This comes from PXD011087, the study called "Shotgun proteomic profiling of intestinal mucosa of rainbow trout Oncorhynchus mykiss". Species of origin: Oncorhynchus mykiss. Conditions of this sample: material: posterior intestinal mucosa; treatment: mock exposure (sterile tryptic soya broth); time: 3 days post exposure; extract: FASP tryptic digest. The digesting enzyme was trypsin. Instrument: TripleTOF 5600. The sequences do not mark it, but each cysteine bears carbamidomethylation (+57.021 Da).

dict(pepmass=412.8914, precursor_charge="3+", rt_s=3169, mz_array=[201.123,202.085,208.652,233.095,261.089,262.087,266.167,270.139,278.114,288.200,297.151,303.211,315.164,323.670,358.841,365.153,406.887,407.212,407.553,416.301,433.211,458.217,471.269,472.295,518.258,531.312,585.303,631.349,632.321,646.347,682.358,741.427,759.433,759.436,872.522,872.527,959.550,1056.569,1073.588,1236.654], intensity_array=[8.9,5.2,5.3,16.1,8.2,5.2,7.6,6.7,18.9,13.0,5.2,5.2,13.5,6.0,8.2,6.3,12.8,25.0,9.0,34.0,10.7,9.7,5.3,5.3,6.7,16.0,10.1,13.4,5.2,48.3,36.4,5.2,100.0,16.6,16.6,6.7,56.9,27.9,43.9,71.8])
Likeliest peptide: YNSILDDLRK
Chance of being right: 0.99
Mods: none; Error: +1.1 ppm; Intensity explained: 59%; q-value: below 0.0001; Measured neutral mass: 1235.652 Da; Order taken from the database: R9-K10
Peak annotations:
201.123  internal SI
208.652  y3^2
261.089  b2-NH3
266.167  y4^2
278.114  b2
303.211  y2
315.164  y5-NH3^2
406.887  p-H2O^3
407.212  p-NH3^3
416.301  y3
471.269  y8-H2O^2
646.347  y5
741.427  y6-H2O
759.436  y6
872.522  y7
959.550  y8
1056.569  y9-NH3
1073.588  y9
1236.654  p